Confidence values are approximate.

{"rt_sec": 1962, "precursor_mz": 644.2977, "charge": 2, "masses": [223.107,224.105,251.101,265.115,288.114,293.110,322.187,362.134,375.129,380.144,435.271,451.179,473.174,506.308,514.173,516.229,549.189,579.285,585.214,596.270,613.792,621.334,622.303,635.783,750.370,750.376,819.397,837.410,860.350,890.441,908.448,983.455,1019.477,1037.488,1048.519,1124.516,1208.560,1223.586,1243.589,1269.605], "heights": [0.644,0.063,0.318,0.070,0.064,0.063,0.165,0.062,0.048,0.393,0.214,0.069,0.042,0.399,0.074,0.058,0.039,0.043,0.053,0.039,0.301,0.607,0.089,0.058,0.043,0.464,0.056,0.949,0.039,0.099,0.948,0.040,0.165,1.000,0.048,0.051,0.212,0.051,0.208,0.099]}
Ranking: {"SYEASEDALFR": "firm, 99%"}
Error: +2.3 ppm | Protein: Two-component response regulator cenR (cenR, A0A0H3CEJ4) | Protein's organism: Caulobacter vibrioides | Measured neutral mass: 1286.581 Da
Fragment annotation: 223.107 [a2], 251.101 [b2], 293.110 [internal-YE], 322.187 [y2], 362.134 [b3-H2O], 380.144 [b3], 435.271 [y3], 451.179 [b4], 506.308 [y4], 621.334 [y5], 635.783 [prec-NH3++], 750.376 [y6], 819.397 [y7-H2O], 837.410 [y7], 890.441 [y8-H2O], 908.448 [y8], 1019.477 [y9-H2O], 1037.488 [y9]

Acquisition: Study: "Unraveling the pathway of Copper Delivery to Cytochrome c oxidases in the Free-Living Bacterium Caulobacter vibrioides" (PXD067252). The sample analysed here came from Caulobacter vibrioides NA1000. Recorded for this sample: strain: NA1000; material: whole cells. Proteins were proteolysed with trypsin. Spectra were acquired on timsTOF Pro.